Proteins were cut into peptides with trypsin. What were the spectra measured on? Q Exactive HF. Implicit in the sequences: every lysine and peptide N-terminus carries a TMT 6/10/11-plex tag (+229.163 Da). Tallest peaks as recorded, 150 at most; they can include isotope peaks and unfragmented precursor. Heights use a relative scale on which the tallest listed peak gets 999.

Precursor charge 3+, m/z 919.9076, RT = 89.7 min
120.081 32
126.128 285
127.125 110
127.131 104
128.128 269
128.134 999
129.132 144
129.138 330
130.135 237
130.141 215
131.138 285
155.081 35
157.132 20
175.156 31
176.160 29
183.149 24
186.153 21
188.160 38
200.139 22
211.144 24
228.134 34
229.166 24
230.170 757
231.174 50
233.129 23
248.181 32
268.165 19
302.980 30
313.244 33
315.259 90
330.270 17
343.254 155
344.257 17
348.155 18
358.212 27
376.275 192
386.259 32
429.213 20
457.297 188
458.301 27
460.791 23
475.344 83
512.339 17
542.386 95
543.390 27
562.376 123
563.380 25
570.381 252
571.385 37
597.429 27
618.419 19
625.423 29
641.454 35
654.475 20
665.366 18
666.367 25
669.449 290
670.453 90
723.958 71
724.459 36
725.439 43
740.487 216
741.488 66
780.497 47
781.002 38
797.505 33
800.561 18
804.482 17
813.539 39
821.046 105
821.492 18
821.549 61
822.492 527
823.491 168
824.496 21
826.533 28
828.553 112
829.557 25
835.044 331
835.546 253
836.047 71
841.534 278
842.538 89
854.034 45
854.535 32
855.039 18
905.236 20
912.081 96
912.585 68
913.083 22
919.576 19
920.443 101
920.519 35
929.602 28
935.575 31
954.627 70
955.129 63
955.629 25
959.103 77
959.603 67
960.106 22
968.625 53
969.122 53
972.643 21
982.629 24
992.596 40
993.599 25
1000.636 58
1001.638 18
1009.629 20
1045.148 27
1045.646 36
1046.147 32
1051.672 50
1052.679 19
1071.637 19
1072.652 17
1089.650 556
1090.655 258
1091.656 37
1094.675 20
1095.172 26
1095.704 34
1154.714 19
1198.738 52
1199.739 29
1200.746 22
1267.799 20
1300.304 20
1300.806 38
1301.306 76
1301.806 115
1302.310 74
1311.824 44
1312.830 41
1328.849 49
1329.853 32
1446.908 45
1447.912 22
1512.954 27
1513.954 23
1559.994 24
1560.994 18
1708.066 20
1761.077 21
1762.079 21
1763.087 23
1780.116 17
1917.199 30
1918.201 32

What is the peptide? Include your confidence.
{"LNLVATPLFLKPGIPYSVK": "99%"}

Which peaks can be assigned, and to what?
120.08 is immonium F; 126.13 is tag reporter; 127.13 is tag reporter; 127.13 is tag reporter; 128.13 is tag reporter; 128.13 is tag reporter; 129.13 is tag reporter; 129.14 is tag reporter; 130.14 is tag reporter; 130.14 is tag reporter; 131.14 is tag reporter; 155.08 is int(PG); 183.15 is int(PL-CO); 200.14 is int(NL-CO); 211.14 is int(PL); 228.13 is int(NL); 230.17 is intact tag; 231.17 is intact tag M+1; 268.17 is int(PGI); 315.26 is a(1); 343.25 is b(1); 344.26 is b(1) M+1; 348.16 is int(PYS); 358.21 is int(PLF); 376.28 is y(1); 457.30 is b(2); 458.30 is b(2) M+1; 475.34 is y(2); 512.34 is int(KPG); 542.39 is a(3); 543.39 is a(3) M+1; 562.38 is y(3); 563.38 is y(3) M+1; 570.38 is b(3); 571.39 is b(3) M+1; 618.42 is int(FLK); 625.42 is int(LKPG); 641.45 is a(4); 669.45 is b(4); 670.45 is b(4) M+1; 723.96 is y(9)++; 724.46 is y(9)++ M+1; 725.44 is y(4); 740.49 is b(5); 741.49 is b(5) M+1; 780.50 is y(10)++; 781.00 is y(10)++ M+1; 804.48 is y(5)-H2O; 813.54 is a(6); 822.49 is y(5); 823.49 is y(5) M+1; 824.50 is y(5) M+2; 826.53 is b(11)-NH3++; 828.55 is int(PLFLK); 829.56 is int(PLFLK) M+1; 835.04 is b(11)++; 835.55 is b(11)++ M+1; 836.05 is b(11)++ M+2; 841.53 is b(6); 842.54 is b(6) M+1; 854.03 is y(11)++; 854.54 is y(11)++ M+1; 855.04 is y(11)++ M+2; 912.08 is b(13)++; 912.59 is b(13)++ M+1; 913.08 is b(13)++ M+2; 935.58 is y(6); 959.10 is y(13)++; 959.60 is y(13)++ M+1; 960.11 is y(13)++ M+2; 968.63 is b(14)++; 969.12 is b(14)++ M+1; 992.60 is y(7); 993.60 is y(7) M+1; 1009.63 is y(14)++; 1045.15 is y(15)++; 1045.65 is y(15)++ M+1; 1046.15 is y(15)++ M+2; 1051.67 is b(8); 1052.68 is b(8) M+1; 1071.64 is y(8)-H2O; 1089.65 is y(8); 1090.66 is y(8) M+1; 1091.66 is y(8) M+2; 1094.68 is y(16)++; 1095.17 is y(16)++ M+1; 1198.74 is b(9); 1199.74 is b(9) M+1; 1200.75 is b(9) M+2; 1311.82 is b(10); 1312.83 is b(10) M+1; 1446.91 is y(9); 1447.91 is y(9) M+1; 1559.99 is y(10); 1560.99 is y(10) M+1; 1917.20 is y(13); 1918.20 is y(13) M+1

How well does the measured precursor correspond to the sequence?
Against the calculated m/z of 919.9132, the error is -6.1 ppm.